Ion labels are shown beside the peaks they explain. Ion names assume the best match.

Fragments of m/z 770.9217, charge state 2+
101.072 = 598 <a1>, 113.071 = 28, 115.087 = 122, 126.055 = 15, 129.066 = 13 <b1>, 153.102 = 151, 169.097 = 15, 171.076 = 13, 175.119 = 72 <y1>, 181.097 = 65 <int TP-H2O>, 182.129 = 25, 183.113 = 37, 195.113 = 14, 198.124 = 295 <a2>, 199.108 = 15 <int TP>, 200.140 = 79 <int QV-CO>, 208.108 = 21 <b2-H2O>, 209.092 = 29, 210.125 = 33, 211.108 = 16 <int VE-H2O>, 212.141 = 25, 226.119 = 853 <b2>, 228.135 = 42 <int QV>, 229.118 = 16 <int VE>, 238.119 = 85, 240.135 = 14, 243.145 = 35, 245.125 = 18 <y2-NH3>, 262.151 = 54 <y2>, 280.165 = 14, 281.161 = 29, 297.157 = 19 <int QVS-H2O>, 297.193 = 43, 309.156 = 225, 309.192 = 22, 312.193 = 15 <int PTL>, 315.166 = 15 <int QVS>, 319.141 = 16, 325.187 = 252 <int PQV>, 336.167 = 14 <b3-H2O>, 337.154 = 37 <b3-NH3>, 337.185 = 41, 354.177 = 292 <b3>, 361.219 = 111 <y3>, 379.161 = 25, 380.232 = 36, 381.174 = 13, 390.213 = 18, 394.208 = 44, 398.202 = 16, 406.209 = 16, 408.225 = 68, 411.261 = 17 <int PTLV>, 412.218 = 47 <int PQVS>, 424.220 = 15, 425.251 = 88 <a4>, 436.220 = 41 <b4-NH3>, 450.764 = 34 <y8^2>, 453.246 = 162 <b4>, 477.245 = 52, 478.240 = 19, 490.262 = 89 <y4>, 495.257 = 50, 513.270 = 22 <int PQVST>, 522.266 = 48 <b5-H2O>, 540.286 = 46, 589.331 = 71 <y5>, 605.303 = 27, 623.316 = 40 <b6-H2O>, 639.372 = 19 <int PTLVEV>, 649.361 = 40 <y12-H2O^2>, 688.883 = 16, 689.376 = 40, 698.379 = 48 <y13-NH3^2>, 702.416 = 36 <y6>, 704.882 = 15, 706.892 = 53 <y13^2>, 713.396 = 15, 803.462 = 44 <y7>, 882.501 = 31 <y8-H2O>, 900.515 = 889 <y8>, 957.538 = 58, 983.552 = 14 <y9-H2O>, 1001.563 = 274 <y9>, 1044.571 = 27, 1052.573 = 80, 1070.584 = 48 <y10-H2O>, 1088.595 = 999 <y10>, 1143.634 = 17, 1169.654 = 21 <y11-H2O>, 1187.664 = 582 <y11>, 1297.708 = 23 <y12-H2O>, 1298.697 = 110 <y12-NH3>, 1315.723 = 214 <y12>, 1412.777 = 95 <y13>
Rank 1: [Carbamidomethyl]-APQVSTPTLVEVSR (0.45)
Neutral mass: 1539.829 Da

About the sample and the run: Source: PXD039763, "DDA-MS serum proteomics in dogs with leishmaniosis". Organism of origin: Canis lupus familiaris. Conditions of this sample: material: serum; extract: SCX elution 100 mM NH4HCO3. Proteins were digested with trypsin. Which instrument? Q Exactive.